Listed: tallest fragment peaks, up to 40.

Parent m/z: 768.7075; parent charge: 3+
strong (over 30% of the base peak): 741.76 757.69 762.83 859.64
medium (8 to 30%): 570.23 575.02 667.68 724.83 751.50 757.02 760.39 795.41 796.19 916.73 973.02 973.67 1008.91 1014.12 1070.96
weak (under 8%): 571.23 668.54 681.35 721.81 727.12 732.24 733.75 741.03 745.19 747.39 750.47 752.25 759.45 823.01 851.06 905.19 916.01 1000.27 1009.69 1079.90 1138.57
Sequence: unidentified
Precursor neutral mass: 2303.101 Da

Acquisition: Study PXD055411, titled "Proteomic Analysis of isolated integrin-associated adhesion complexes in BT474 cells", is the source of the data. Organism: Homo sapiens. Recorded for this sample: strain: BT474; material: isolated integrin-associated adhesion complexes. The experiment used LTQ FT as its mass spectrometer. MS2 resolution: low (0.5 m/z tolerance).